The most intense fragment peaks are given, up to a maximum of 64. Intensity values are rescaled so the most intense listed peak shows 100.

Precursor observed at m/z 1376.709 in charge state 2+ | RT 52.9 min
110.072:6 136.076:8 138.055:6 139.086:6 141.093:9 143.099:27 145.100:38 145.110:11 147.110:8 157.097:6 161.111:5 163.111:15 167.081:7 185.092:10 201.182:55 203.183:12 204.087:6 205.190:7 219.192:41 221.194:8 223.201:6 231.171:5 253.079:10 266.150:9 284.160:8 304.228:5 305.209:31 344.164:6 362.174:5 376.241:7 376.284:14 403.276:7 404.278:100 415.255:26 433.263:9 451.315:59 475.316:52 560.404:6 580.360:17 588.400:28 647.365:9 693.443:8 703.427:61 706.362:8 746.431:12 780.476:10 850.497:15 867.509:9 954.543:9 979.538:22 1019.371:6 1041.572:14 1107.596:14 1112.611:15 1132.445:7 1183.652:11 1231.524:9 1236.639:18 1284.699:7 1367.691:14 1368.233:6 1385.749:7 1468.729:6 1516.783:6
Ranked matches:
1. (itraq8)-VALDFEQEMTTAASSSSLEK(itraq8) (prob. 0.99)
Calculated monoisotopic mass: 2751.4098 Da | Cleavages seen: 19 of 19 | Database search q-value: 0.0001 | Order not shown by the fragments: none
Peak labels: 376.284: a1; 404.278: b1; 451.315: y1; 475.316: b2; 560.404: a3; 580.360: y2; 588.400: b3; 693.443: y3; 703.427: b4; 780.476: y4; 850.497: b5; 867.509: y5; 954.543: y6; 979.538: b6; 1041.572: y7; 1107.596: b7; 1112.611: y8; 1183.652: y9; 1236.639: b8; 1284.699: y10; 1367.691: b9; 1385.749: y11; 1468.729: b10; 1516.783: y12

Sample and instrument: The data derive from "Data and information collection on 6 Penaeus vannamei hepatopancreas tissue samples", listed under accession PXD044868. The sample is from Penaeus vannamei. Conditions of this sample: material: hepatopancreas; treatment: white spot syndrome virus infection; time: 12 h post infection. The digesting enzyme was trypsin. Which instrument? Q Exactive HF.